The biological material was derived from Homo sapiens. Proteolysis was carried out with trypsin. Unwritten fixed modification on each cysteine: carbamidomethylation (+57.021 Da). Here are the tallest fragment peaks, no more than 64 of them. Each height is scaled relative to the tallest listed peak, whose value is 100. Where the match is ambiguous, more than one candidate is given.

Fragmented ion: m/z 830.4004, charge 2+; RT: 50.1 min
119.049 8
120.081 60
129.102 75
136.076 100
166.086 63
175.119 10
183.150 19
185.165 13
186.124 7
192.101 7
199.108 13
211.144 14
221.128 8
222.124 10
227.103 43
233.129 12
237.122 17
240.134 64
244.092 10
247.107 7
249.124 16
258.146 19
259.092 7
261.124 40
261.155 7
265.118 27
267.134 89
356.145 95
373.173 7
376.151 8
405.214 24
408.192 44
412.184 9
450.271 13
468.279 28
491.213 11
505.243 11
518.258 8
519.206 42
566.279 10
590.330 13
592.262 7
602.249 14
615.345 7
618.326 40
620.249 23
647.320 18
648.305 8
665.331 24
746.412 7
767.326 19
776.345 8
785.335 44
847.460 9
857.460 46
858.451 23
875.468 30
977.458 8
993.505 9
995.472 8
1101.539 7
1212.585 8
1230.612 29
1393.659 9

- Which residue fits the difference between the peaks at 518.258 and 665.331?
  The distance between the peaks is 147.073, which fits the residue mass of phenylalanine (F), 147.068.

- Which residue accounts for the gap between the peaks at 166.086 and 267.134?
  Gap 101.048: threonine (T), residue mass 101.048.

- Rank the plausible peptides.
  EKPYFPIPEEYTF, almost certain

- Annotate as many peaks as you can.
  136.076 [immonium Y], 356.145 [int. PEE], 267.134 [y2], 240.134 [b2-H2O], 166.086 [y1], 120.081 [immonium F], 857.460 [b7-H2O], 408.192 [int. PYF], 785.335 [y6], 227.103 [int. PE], 519.206 [int. PEEY], 261.124 [int. PY], 618.326 [int. PYFPI], 875.468 [b7], 1230.612 [b10], 265.118 [int. YT], 665.331 [b5], 767.326 [y6-H2O], 183.150 [int. PI-CO], 258.146 [b2], 647.320 [b5-H2O], 237.122 [int. YT-CO], 249.124 [y2-H2O], 211.144 [int. PI], 199.108 [int. PE-CO], 233.129 [int. PY-CO], 505.243 [int. PYFP], 566.279 [int. PIPEE], 412.184 [y3-H2O], 1393.659 [b11], 977.458 [y8-H2O], 648.305 [b5-NH3], 1212.585 [b10-H2O], 518.258 [b4], 995.472 [y8], 259.092 [int. EE], 247.107 [int. YT-H2O]

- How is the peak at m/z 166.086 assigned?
  The peak at m/z 166.086 is y1: the last residue (F), charge 1+.

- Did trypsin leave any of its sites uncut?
  Missed cleavages: none.